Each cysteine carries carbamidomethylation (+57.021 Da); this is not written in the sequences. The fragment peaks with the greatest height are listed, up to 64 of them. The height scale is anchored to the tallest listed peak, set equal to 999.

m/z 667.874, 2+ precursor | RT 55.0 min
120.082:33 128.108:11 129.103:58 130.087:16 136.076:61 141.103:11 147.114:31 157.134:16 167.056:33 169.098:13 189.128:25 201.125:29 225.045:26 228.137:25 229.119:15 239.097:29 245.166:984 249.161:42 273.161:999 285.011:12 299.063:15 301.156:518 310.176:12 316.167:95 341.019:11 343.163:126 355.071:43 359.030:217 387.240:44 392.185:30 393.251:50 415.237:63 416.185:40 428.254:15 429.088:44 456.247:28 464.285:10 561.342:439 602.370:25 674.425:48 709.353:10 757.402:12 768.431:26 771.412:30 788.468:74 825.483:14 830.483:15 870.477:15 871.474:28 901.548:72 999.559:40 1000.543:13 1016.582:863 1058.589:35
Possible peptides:
1) [Acetyl]-IYDLNIPAFVK (very strong)
Modified residues: acetylation on the N-terminus
Monoisotopic mass: 1333.7282 Da
Cleavages seen: 8 of 10
Protein match: Cytoplasmic protein NCK2 (NCK2, O43639)
Location: 109-119
Protein's organism: Homo sapiens
Observed mass: 1333.733 Da
Stretches of unproven order: I1-Y2, F9-V10
Fragment assignments:
120.082	Imm-F
128.108	a1
129.103	y1-H2O
130.087	y1-NH3
136.076	Imm-Y
141.103	PA-CO internal
147.114	y1
169.098	PA internal
201.125	DL-CO internal
228.137	LN internal
229.119	DL internal
301.156	b2-H2O
316.167	PAF internal
343.163	DLN internal
392.185	YDL internal
393.251	y3
415.237	PAFV internal
416.185	b3-H2O
456.247	DLNI internal
464.285	y4
561.342	y5
674.425	y6
788.468	y7
901.548	y8
999.559	y9-NH3
1016.582	y9

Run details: The sample comes from Homo sapiens. Digestion was done with trypsin. Dissociation method: HCD.